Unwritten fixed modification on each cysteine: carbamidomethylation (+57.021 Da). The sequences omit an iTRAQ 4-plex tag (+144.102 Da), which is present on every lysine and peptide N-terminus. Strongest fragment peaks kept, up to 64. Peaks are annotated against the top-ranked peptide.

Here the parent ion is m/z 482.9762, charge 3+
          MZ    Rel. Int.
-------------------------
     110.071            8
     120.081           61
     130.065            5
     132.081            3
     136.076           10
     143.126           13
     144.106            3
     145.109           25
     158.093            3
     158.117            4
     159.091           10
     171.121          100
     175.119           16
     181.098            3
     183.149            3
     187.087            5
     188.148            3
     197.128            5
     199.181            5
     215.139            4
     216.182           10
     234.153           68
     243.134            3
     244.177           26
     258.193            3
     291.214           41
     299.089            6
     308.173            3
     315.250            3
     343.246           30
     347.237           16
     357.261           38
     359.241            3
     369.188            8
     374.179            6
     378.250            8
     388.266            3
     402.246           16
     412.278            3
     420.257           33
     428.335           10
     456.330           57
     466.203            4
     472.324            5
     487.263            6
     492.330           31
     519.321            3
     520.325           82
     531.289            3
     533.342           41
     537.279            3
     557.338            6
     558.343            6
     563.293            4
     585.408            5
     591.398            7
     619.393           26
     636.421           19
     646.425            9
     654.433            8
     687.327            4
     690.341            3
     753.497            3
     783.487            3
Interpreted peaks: 291.214 y1, 420.257 y2, 533.342 y3, 646.425 y4, 244.177 b1, 343.246 b2, 456.330 b3, 654.433 b5, 402.246 y2-18, 636.421 b5-18, 783.487 b6-18, 216.182 a1, 315.250 a2, 428.335 a3, 120.081 F immonium, 145.109 tag ion
First choice: VVLPTFILEK [secure]
Formula: C65[13C]6H119N13[15N]2O16; Intensity explained: 40%; Backbone bonds with an ion: 8 of 9; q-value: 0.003; Stretches of unproven order: P4-T5

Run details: In terms of species, the sample is from Mus musculus. Recorded for this sample: material: sperm; itraq mix: Cmtm4 knockout and wild type. The protease here was trypsin. Tandem mass spectra were obtained on Q Exactive.